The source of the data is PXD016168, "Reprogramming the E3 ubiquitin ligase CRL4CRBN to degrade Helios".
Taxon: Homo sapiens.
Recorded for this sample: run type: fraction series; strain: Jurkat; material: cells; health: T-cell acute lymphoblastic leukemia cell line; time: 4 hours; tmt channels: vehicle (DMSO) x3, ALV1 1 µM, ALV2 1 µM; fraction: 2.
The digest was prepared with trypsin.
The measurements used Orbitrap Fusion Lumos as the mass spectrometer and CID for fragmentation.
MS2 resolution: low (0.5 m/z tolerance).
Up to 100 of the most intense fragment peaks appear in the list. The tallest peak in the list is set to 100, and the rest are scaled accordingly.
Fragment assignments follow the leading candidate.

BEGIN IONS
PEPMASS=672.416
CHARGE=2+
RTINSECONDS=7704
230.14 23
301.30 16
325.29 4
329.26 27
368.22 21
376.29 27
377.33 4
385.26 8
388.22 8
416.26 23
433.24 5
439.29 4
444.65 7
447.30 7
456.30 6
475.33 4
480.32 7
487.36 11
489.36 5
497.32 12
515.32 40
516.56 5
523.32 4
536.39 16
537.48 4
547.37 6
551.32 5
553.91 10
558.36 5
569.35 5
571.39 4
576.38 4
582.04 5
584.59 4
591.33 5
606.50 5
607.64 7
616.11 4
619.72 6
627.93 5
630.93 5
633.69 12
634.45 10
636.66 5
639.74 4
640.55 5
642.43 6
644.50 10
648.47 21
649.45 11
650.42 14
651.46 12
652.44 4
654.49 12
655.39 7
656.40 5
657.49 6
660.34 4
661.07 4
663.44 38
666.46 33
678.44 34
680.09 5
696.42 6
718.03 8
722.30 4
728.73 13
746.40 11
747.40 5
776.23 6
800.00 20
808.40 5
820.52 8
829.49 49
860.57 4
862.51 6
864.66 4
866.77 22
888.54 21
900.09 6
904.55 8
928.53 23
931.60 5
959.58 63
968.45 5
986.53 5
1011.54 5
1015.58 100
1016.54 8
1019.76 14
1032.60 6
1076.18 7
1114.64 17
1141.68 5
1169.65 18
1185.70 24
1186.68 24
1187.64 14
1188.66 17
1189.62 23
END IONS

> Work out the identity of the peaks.
- y3, 385.26
- y4, 456.30
- y5, 569.35
- y6, 666.46
- y7, 829.49
- y8, 928.53
- y9, 1015.58
- b1, 329.26
- b2, 416.26
- b3, 515.32
- b4, 678.44
- b6, 888.54
- b7, 959.58
- b9, 1169.65
- y3-NH3, 368.22
- y4-NH3, 439.29
- y5-H2O, 551.32
- b3-H2O, 497.32
- b4-H2O, 660.34
- a1, 301.30
- a2, 388.22
- a3, 487.36
- a4, 650.42
- a6, 860.57
- a7, 931.60
- a9, 1141.68
- p-H2O²⁺, 663.44
- y9 isotope, 1016.54

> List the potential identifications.
(tmt)-VSVYPLAPLR
Match probability: 99%

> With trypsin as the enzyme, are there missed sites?
No missed cleavages.

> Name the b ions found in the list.
b1, b2, b3, b4, b6, b7 and b9.